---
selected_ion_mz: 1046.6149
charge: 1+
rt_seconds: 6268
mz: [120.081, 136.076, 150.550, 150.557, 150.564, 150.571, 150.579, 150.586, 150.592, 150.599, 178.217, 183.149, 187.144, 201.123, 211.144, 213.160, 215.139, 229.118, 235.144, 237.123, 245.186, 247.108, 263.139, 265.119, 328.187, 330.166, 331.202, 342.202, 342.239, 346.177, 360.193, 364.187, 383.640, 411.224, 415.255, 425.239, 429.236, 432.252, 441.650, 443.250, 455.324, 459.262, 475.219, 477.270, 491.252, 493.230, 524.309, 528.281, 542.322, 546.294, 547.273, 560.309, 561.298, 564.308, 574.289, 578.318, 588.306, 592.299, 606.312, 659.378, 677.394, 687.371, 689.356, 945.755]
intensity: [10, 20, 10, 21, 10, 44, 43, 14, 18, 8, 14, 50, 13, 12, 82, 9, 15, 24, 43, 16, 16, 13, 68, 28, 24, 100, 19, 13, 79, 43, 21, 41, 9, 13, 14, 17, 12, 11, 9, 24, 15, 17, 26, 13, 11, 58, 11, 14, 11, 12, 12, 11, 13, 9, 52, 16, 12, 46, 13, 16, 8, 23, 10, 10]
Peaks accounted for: 245.186: y2 | 342.239: y3 | 455.324: y4 | 263.139: b2 | 364.187: b3 | 477.270: b4 | 592.299: b5 | 459.262: b4-H2O | 574.289: b5-H2O | 687.371: b6-H2O | 235.144: a2 | 330.166: internal TLD | 342.202: internal LDI | 443.250: internal TLDI | 493.230: internal YTLD | 136.076: Y immonium
Top hit: VYTLDIPLL, 0.99
Calculated monoisotopic mass: 1045.6059 Da
Share of listed intensity explained: 42%
Bonds covered: 6 of 8
Protein's organism: Homo sapiens
Order not shown by the fragments: V1-Y2

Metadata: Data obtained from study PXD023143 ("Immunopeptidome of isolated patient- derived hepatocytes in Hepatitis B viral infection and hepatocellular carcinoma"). Sample source (organism): Homo sapiens. Recorded for this sample: extract: HLA-I bound peptides (immunoprecipitation). Protease treatment was omitted before the peptides were measured. Instrument used: Orbitrap Fusion Lumos. Fragmentation used: HCD.